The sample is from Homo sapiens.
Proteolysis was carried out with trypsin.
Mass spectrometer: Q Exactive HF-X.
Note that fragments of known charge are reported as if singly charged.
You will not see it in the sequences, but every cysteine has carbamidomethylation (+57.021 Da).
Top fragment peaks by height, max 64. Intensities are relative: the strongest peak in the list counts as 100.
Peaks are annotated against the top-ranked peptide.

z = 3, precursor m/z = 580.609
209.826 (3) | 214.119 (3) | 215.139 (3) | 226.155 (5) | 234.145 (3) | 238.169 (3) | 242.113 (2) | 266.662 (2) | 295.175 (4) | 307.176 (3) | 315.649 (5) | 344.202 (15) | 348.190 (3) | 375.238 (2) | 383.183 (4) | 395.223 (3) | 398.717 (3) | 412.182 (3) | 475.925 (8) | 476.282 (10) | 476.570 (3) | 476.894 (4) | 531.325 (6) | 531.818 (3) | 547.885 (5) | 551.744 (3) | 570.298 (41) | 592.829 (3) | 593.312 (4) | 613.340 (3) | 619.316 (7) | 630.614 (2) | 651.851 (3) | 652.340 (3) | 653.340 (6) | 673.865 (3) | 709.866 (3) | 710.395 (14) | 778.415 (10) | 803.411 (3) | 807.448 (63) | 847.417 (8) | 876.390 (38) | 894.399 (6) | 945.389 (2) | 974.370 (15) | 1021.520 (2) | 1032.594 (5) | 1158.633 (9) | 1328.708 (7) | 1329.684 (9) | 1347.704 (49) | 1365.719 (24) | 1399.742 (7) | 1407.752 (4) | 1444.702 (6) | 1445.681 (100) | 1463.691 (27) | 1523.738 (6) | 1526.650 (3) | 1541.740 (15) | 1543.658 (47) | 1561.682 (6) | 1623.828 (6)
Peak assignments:
375.238  y3 +LSR
476.282  y4 +T
613.340  y5 +H
307.176  y5^2
710.395  y6 +P
807.448  y7 +P
1032.594  y9 +PK
1444.702  y13
1541.740  y14 +P
395.223  y7-H2O^2
673.865  y13-H3PO4^2
1523.738  y14-H2O
Ranked matches: {"[Gln->pyro-Glu]-QSPGSTS[Phospho]PKPPHTLSR": 0.60, "[Gln->pyro-Glu]-QSPGS[Phospho]TSPKPPHTLSR": 0.20, "[Gln->pyro-Glu]-QSPGST[Phospho]SPKPPHTLSR": 0.15}
The fragments leave the site open.
From protein: Ribosomal RNA-processing protein 8 (RRP8, O43159)
Residues: 170-185
Taxon: Homo sapiens
Precursor neutral mass: 1738.805 Da